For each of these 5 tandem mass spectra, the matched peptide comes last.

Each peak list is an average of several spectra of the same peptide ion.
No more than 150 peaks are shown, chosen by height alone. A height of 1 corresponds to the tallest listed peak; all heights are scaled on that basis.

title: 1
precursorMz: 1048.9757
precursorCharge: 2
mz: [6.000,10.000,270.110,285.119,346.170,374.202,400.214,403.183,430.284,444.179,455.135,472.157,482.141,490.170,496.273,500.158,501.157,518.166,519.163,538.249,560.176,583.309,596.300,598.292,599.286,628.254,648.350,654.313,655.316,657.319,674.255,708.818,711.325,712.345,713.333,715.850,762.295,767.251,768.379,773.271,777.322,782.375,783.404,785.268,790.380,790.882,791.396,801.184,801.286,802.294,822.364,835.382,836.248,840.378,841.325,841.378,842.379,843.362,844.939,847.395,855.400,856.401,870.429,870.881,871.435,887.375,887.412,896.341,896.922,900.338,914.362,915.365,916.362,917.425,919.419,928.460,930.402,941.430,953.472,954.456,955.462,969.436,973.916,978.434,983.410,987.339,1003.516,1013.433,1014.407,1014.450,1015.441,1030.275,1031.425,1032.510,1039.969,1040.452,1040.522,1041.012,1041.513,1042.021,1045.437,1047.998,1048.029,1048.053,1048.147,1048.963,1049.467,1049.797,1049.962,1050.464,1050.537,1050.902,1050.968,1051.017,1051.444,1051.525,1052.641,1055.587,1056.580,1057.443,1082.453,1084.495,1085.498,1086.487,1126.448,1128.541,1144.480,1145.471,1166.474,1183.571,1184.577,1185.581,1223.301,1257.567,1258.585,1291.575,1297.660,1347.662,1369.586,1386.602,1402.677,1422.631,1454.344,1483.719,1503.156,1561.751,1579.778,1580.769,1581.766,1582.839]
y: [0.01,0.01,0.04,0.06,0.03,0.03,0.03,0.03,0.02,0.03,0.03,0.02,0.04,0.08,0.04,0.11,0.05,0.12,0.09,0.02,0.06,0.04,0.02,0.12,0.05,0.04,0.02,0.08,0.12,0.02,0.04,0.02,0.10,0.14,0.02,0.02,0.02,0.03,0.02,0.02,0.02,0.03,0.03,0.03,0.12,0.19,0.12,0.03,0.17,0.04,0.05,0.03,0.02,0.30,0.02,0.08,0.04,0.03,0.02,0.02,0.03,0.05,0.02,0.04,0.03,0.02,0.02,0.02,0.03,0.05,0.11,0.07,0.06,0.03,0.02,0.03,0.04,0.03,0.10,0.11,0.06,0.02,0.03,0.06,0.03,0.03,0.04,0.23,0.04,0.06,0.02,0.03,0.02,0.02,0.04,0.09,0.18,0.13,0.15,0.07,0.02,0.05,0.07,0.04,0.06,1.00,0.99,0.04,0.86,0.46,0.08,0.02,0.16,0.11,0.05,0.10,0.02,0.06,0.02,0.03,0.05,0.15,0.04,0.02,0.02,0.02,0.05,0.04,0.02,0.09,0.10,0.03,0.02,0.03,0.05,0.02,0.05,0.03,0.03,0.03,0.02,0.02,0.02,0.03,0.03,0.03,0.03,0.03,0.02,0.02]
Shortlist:
- GTDDEPGEIVMIEGPIHSSN (confidence 90%)
Mods: none
Bond coverage: 10 of 19
Assigned peaks: prec++ at 1048.963; prec++ isotope at 1049.467; prec++ 2nd isotope at 1049.962; prec++ 3rd isotope at 1050.464; y8 at 840.378; b10 at 1013.433; y15++ isotope at 790.882; b8 at 801.286; y10 at 1084.495; y15++ 2nd isotope at 791.396; b5 at 518.166; y15++ at 790.380; b5-H2O at 500.158; b9 at 914.362; y11 isotope at 1184.577; y9 at 953.472; y7 at 711.325; prec-NH3++ at 1040.452; y11 at 1183.571; a5 at 490.170; y8 isotope at 841.378; y6 at 654.313; b9 isotope at 915.365; b9 2nd isotope at 916.362; b10 isotope at 1014.450; b11 at 1144.480; y8-H2O at 822.364; b5-H2O isotope at 501.157; y10 isotope at 1085.498; b18-H2O++ at 930.402; y8 2nd isotope at 842.379; prec-H2O++ at 1039.969; b11 isotope at 1145.471; internal PGEIV at 496.273; b8 isotope at 802.294; y15 at 1579.778; y15 isotope at 1580.769; y11 2nd isotope at 1185.581; b19-H2O++ at 973.916; y4 at 444.179; b13 at 1386.602; b12 at 1257.567; y15-H2O at 1561.751; b9-H2O at 896.341; y13++ at 713.333; y10 2nd isotope at 1086.487; b10 2nd isotope at 1015.441; y15 2nd isotope at 1581.766; b11-H2O at 1126.448

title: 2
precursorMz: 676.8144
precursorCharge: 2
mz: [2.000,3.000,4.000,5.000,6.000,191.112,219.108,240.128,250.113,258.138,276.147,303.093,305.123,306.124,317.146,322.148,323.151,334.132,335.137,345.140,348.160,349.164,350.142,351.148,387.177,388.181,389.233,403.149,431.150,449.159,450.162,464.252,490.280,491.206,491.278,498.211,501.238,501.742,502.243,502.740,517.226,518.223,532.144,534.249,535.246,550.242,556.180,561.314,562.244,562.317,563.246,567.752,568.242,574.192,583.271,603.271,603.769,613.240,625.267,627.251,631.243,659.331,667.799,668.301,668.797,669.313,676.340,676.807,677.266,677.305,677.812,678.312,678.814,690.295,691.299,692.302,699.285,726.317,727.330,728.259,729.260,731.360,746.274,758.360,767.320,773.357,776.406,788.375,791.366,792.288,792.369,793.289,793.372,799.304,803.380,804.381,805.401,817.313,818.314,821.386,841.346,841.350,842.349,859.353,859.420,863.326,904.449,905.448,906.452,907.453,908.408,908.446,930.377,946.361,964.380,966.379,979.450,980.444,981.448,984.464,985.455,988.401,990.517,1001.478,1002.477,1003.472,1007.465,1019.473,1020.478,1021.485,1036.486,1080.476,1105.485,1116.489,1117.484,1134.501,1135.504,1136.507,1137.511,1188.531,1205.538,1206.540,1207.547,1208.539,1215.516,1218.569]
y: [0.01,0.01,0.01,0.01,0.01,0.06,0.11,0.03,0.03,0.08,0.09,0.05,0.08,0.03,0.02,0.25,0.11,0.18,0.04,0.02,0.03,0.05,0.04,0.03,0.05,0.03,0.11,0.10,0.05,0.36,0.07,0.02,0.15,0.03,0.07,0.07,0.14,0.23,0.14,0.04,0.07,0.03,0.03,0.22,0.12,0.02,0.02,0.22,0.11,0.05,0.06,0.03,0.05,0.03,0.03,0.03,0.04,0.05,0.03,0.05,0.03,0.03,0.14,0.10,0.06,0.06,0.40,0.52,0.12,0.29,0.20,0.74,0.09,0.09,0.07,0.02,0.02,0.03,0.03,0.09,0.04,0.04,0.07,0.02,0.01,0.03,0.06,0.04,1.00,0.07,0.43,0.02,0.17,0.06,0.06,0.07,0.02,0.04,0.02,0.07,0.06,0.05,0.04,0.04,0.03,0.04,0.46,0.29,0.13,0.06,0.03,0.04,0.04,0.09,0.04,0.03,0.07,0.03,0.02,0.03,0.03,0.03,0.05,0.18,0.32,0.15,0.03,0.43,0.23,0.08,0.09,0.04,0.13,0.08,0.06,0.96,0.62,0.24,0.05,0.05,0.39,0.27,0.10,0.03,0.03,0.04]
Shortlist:
- FADDLDDATIEK (confidence 99%)
Mods: none
Bond coverage: 9 of 11
Assigned peaks: y7 at 791.366; y10 at 1134.501; y10 isotope at 1135.504; prec++ at 676.807; y8 at 904.449; y7 isotope at 792.369; y9 at 1019.473; y11 at 1205.538; b4 at 449.159; prec++ isotope at 677.305; y8 isotope at 905.448; y11 isotope at 1206.540; y10 2nd isotope at 1136.507; y9 isotope at 1020.478; a5 at 534.249; y5 at 561.314; prec++ 2nd isotope at 677.812; b3 at 334.132; y7 2nd isotope at 793.372; y4 at 490.280; prec-H2O++ at 667.799; y9-H2O++ at 501.238; y8 2nd isotope at 906.452; a5 isotope at 535.246; y3 at 389.233; b5 at 562.244; b2 at 219.108; prec-H2O++ isotope at 668.301; y11 2nd isotope at 1207.547; y2 at 276.147; b9-H2O at 946.361; y9 2nd isotope at 1021.485; y2-H2O at 258.138; y10-H2O at 1116.489; b7 at 792.288; b4 isotope at 450.162; y4 isotope at 491.278; y8 3rd isotope at 907.453; a2 at 191.112; b5 isotope at 563.246; y10-H2O isotope at 1117.484; prec-H2O++ 2nd isotope at 668.797; y5 isotope at 562.317; b4-H2O at 431.150; y10 3rd isotope at 1137.511; y7-H2O++ at 387.177; b3 isotope at 335.137; b9 at 964.380; y11++ isotope at 603.769; b8 at 863.326; y11 3rd isotope at 1208.539; y11++ at 603.271; y7-H2O at 773.357; y10++ at 567.752; b7 isotope at 793.289

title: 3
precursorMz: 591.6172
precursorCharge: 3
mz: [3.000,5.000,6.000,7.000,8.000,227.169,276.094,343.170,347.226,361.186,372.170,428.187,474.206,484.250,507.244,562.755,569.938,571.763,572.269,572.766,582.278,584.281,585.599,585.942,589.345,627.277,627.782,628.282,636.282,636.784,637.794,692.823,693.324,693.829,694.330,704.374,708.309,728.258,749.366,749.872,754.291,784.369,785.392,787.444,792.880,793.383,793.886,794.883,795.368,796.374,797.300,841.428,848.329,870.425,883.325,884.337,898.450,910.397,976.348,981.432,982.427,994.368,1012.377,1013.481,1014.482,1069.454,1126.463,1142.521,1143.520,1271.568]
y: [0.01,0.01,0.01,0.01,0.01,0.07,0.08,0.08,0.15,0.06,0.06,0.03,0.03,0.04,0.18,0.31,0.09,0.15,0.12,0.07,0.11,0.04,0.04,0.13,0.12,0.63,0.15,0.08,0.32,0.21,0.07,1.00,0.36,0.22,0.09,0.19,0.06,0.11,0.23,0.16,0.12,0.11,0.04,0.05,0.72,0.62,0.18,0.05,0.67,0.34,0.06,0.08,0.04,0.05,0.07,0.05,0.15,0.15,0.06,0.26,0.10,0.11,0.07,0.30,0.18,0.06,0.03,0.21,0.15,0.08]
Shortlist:
- GMSLLEEN[Deamidated]GHDEISIK (confidence 99%)
Mods: deamidation on N8
Bond coverage: 11 of 15
Assigned peaks: y12++ at 692.823; y14++ at 792.880; y11-H2O++ at 627.277; y14++ isotope at 793.383; y12++ isotope at 693.324; y11++ at 636.282; y10-H2O++ at 562.755; y9 at 1013.481; y13++ at 749.366; y12++ 2nd isotope at 693.829; y10 at 1142.521; y11++ isotope at 636.784; y6 at 704.374; y14++ 2nd isotope at 793.886; y9++ at 507.244; y9 isotope at 1014.482; y13++ isotope at 749.872; y8 at 898.450; y10++ at 571.763; y10 isotope at 1143.520; y3 at 347.226; y11-H2O++ isotope at 627.782; prec-NH3+++ at 585.942; y10++ isotope at 572.269; y5 at 589.345; y14-NH3++ at 784.369; y12++ 3rd isotope at 694.330; b3 at 276.094; y7 at 841.428; y11-H2O++ 2nd isotope at 628.282; y11 at 1271.568; internal LL at 227.169; y10++ 2nd isotope at 572.766; internal LEE at 372.170; b10 at 1069.454; prec-H2O+++ at 585.599; b5-H2O at 484.250

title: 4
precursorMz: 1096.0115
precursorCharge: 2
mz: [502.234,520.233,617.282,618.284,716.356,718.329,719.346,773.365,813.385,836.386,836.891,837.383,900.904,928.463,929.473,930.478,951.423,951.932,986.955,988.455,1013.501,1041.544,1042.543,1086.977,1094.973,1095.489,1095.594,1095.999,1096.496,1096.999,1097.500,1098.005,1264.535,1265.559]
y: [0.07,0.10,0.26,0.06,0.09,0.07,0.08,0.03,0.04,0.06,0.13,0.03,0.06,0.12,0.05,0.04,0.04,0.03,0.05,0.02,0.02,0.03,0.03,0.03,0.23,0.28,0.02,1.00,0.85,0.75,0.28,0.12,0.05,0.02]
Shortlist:
- FAATEPVGGC[Carbamidomethyl]C[Carbamidomethyl]LPITPTEDR (confidence 99%)
Mods: carbamidomethylation on C10 and carbamidomethylation on C11
Bond coverage: 10 of 19
Assigned peaks: prec++ at 1095.999; prec++ isotope at 1096.496; prec++ 2nd isotope at 1096.999; prec++ 3rd isotope at 1097.500; b6 at 617.282; y8 at 928.463; b5 at 520.233; b7 at 716.356; y6 at 718.329; y16++ at 900.904; y15++ at 836.386; b6 isotope at 618.284; y8 isotope at 929.473; y18++ at 986.955; y8 2nd isotope at 930.478; y17++ at 951.423; y17++ isotope at 951.932; y9 at 1041.544; b8 at 773.365; y9 isotope at 1042.543

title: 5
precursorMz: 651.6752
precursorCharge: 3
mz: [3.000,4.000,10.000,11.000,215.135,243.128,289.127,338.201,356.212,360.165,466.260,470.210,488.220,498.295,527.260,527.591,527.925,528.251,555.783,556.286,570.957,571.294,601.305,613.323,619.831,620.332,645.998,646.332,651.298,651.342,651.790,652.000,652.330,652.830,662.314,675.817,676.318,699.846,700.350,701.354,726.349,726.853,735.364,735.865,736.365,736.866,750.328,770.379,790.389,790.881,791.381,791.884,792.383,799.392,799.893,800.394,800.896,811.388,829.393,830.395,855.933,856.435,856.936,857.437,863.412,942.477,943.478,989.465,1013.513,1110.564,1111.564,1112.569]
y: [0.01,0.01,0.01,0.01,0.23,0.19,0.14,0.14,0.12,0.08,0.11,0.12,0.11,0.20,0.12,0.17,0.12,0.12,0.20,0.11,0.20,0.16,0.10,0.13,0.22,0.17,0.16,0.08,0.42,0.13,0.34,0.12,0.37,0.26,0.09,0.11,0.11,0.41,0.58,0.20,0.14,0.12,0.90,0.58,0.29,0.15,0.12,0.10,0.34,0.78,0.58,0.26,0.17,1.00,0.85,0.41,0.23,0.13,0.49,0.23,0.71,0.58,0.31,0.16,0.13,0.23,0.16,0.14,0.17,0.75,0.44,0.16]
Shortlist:
- ELIQAC[Carbamidomethyl]KPALESDHITK (confidence 99%)
Mods: carbamidomethylation on C6
Bond coverage: 12 of 16
Assigned peaks: y14++ at 799.392; y13++ at 735.364; y14++ isotope at 799.893; y14-NH3++ at 790.881; y10 at 1110.564; y15++ at 855.933; y13++ isotope at 735.865; y6 at 700.350; y15++ isotope at 856.435; y14-NH3++ isotope at 791.381; y7 at 829.393; y10 isotope at 1111.564; y12++ at 699.846; y14++ 2nd isotope at 800.394; y14-H2O++ at 790.389; y15++ 2nd isotope at 856.936; y13++ 2nd isotope at 736.365; y14-NH3++ 2nd isotope at 791.884; y14++ 3rd isotope at 800.896; a2 at 215.135; y7 isotope at 830.395; y8 at 942.477; y11++ at 619.831; y6 isotope at 701.354; y15+++ at 570.957; y4 at 498.295; y10++ at 555.783; b2 at 243.128; y11++ isotope at 620.332; y14-NH3++ 3rd isotope at 792.383; y9 at 1013.513; y15++ 3rd isotope at 857.437; y8 isotope at 943.478; y10 2nd isotope at 1112.569; y15+++ isotope at 571.294; y13++ 3rd isotope at 736.866; internal C[Carbamidomethyl]K at 289.127; b3-H2O at 338.201; y5 at 613.323; y7-H2O at 811.388; b3 at 356.212; y10++ isotope at 556.286; internal QAC[Carbamidomethyl]K at 488.220; b4-H2O at 466.260; internal AC[Carbamidomethyl]K at 360.165

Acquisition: Species of origin: Zea mays. Fragmentation mode: CID.